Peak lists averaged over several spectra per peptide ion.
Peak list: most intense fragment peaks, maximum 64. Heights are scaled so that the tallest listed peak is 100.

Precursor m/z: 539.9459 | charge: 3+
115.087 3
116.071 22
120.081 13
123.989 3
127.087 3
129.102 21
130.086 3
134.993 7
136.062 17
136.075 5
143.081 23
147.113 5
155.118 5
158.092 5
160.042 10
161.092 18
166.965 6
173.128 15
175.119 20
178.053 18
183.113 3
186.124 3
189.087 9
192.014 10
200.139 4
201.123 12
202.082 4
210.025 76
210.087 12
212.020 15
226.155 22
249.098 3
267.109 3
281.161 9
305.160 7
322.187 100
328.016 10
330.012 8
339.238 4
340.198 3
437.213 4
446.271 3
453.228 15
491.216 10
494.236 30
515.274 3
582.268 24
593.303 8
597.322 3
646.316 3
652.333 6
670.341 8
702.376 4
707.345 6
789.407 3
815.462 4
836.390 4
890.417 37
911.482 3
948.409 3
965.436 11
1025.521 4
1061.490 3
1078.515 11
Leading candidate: ISNPKIEENVGDFR (confidence 99%)
Mods: none
Formula: C70H112N20O24
Theoretical neutral mass: 1616.8158 Da
Cleavages seen: 11 of 13
Species: Escherichia coli
Order taken from the database: I1-S2, P4-K5
What each peak is: {"imm F": 120.081, "y_1-NH3": 158.092, "a_2": 173.128, "y_1": 175.119, "b_2-H2O": 183.113, "b_2": 201.123, "y_2-NH3": 305.160, "y_2": 322.187, "PKI internal": 339.238, "NPK internal": 340.198, "y_3": 437.213, "y_4": 494.236, "y_5": 593.303, "PKIEE internal": 597.322, "y_11++": 652.333, "y_6": 707.345, "y_7": 836.390, "b_8": 911.482, "y_8-NH3": 948.409, "y_8": 965.436, "b_9": 1025.521, "y_9-NH3": 1061.490, "y_9": 1078.515}

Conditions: The sample was obtained from Escherichia coli. Precursor fragmentation: HCD.